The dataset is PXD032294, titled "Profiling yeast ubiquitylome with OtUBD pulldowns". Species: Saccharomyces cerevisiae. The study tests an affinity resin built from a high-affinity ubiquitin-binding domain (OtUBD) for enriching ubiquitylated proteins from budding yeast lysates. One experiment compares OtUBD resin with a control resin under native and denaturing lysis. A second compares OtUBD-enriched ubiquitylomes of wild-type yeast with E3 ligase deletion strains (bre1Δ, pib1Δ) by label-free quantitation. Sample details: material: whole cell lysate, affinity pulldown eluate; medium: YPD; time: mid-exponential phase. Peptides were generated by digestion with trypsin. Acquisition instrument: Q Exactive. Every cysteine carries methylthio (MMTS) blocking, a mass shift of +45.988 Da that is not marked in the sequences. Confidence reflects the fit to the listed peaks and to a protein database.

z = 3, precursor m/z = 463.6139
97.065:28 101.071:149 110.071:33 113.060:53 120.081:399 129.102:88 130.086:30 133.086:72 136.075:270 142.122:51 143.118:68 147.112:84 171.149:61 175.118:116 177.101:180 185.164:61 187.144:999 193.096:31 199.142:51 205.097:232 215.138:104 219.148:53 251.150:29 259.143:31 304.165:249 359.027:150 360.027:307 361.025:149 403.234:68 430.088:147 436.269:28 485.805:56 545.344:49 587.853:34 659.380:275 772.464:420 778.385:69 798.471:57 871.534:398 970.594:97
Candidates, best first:
1) TLGFVVINEIKR, confident, 99%
Modifications: none; Chemical formula: C64H109N17O17; Calculated monoisotopic mass: 1387.8187 Da; Bonds covered: 7 of 11; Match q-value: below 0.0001; Protein: Protein SSD1 (SSD1, P24276); Position in protein: 877-888; Taxon: Saccharomyces cerevisiae; Observed mass: 1387.820 Da
Matched peaks:
187.144 a2
772.464 y6
120.081 imm. F
871.534 y7
659.380 y5
304.165 internal-GFV
205.097 internal-GF
177.101 internal-GF-28
175.118 y1
215.138 b2
970.594 y8
403.234 internal-GFVV
171.149 internal-VV-28
485.805 y8^2
199.142 internal-VV
545.344 y4
587.853 y10^2
436.269 y7^2